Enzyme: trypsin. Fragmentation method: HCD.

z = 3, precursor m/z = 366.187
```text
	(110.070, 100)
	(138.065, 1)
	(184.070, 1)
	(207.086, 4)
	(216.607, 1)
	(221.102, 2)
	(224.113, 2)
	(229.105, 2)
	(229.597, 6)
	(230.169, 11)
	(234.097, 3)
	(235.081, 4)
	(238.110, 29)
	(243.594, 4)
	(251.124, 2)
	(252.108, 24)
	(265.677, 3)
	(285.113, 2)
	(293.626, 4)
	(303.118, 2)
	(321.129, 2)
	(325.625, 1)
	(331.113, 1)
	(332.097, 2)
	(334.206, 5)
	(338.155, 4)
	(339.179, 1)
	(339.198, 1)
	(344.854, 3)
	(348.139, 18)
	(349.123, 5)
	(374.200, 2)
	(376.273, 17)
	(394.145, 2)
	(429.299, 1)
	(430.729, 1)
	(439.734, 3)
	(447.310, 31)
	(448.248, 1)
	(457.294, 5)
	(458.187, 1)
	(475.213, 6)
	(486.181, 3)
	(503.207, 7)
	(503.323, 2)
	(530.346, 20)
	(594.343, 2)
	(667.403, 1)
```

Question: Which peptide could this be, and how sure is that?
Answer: HNNHM[Oxidation]AK[TMT6plex] (95%)

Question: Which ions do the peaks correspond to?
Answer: 110.070 imm H, 224.113 a2+, 230.169 intact tag, 234.097 b2-H2O+, 235.081 b2-NH3+, 243.594 b4-NH3++, 252.108 b2+, 325.625 b5++, 338.155 a3+, 344.854 parent-CH4SO+++, 348.139 b3-H2O+, 349.123 b3-NH3+, 376.273 y1+, 429.299 y2-H2O+, 447.310 y2+, 475.213 a4+, 486.181 b4-NH3+, 503.207 b4+, 530.346 y3-CH4SO+, 594.343 y3+, 667.403 y4-CH4SO+